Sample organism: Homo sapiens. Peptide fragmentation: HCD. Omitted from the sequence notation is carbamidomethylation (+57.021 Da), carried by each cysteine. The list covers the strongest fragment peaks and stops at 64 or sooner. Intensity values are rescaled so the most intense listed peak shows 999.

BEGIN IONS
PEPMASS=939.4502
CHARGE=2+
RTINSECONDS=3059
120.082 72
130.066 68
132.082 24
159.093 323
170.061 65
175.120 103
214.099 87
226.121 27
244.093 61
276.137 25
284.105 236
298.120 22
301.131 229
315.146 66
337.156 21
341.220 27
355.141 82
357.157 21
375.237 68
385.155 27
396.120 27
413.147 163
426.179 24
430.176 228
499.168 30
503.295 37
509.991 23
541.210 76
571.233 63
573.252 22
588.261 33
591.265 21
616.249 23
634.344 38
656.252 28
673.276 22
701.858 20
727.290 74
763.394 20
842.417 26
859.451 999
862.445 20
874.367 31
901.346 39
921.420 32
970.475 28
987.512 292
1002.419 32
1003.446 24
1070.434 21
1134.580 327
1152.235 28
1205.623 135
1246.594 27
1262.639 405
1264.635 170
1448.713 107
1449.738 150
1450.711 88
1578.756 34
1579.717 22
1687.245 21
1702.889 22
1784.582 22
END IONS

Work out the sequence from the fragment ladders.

The precursor appears at m/z 939.4502 with charge 2+; its neutral mass is 1876.886 Da.

y series (read from the C-terminus; start 19.018, water plus a proton):
y1 175.120: +156.102 = R
y3 375.237: +200.117 = possibly L/I + S, or T + V
y4 503.295: +128.058 = Q
y5 634.344: +131.049 = M
y7 859.451: +225.107 = possibly P + Q
y8 987.512: +128.061 = Q
y9 1134.580: +147.068 = F
y10 1205.623: +71.043 = A
y11 1262.639: +57.016 = G
y12 1448.713: +186.074 = W
Gap from the last y ion to MH+: 429.18 = residues not identified by this step

b ladder, read from the N-terminal end, beginning with a proton (1.007):
b2 301.131: +300.124 = possibly H + Y, or N + W
b3 430.176: +129.045 = E
b4 616.249: +186.073 = W
b5 673.276: +57.027 = G

Putting the steps together: [300.124 Da]EWGAFQ[225.107 Da]MQ[200.117 Da]R. This is not a full sequence.

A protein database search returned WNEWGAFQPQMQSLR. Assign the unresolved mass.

300.124 Da is WN, whose residues add up to 300.122.
225.107 Da is PQ, whose residues add up to 225.111.
200.117 Da is SL, whose residues add up to 200.116.
Its calculated mass is 1876.868 Da, and the precursor gives 1876.886.

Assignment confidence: 99%
Peak identities:
859.451 y7
1262.639 y11
1134.580 y9
159.093 W immonium
987.512 y8
284.105 b2-NH3
301.131 b2
430.176 b3
413.147 b3-NH3
1205.623 y10
1448.713 y12
175.120 y1
727.290 b6-NH3
120.082 F immonium
375.237 y3
315.146 WGA internal
244.093 NE internal
634.344 y5
503.295 y4
588.261 a4
1002.419 b8-NH3
874.367 b7-NH3
656.252 b5-NH3
970.475 y8-NH3
226.121 QP internal
842.417 y7-NH3
276.137 FQ internal
616.249 b4
673.276 b5